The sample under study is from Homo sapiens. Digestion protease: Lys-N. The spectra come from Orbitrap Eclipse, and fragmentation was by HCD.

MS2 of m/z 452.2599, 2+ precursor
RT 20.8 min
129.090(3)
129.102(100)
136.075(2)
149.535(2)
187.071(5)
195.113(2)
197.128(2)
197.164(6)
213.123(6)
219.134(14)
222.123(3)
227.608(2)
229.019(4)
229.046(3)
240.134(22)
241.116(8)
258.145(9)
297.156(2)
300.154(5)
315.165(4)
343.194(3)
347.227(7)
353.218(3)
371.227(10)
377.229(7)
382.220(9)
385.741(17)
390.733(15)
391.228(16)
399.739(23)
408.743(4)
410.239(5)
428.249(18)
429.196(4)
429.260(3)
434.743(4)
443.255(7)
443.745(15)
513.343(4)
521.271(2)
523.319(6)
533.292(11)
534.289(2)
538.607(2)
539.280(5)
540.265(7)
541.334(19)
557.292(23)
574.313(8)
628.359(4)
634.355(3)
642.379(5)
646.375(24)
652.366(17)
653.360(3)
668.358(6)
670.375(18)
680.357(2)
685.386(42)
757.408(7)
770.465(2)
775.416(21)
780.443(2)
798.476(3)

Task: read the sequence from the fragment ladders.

Taking the precursor at m/z 452.2599 with its charge of 2+, we get a neutral mass of 902.505 Da.

y series from the C-terminal end, starting value H2O + H+ (19.018):
y2 219.134: +200.116 = a gap (could be L/I + S, or T + V, in either order)
y3 347.227: +128.093 = K
y ion 533.292: +186.065 = a gap (could be W, or A + D, or E + G, in either order)
y ion 646.375: +113.083 = L/I
y ion 775.416: +129.041 = E
Delta mass, final y ion to intact peptide (MH+): 128.10 = K

b ladder, starting at 1.007 for a proton, read from the N-terminus:
b2 258.145: +257.138 = a gap (could be E + K, or R + T, in either order)
b3 371.227: +113.082 = L/I
b4 428.249: +57.022 = G
b5 557.292: +129.043 = E
b6 685.386: +128.094 = K
b7 798.476: +113.090 = L/I
Interval from the last b ion to the full peptide (MH+ less H2O): 87.03 = S

matched_peptide = KELGEKLS; calculated_mass = 902.507 Da. Caveat: nothing in these steps tells L from I.

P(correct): 0.98
Peak annotations: b6 685.386, y6 646.375, b5 557.292, b7 2+ 399.739, b2-H2O 240.134, y7 775.416, b4 428.249, b7-NH3 2+ 391.228, precursor-NH3 2+ 443.745, b7-H2O 2+ 390.733, y2 219.134, y5 533.292, b3 371.227, b2 258.145, b2-NH3 241.116, b5-NH3 540.265, y7-H2O 757.408, y3 347.227, precursor-H2O 2+ 443.255, b6-NH3 668.358, b4-H2O 410.239, internal-GE 187.071, internal-ELG 300.154, b5-H2O 539.280, internal-GEK 315.165, internal-ELGE 429.196, y6-H2O 628.359, b3-H2O 353.218, b6 2+ 343.194, b7 798.476, internal-GEK-H2O 297.156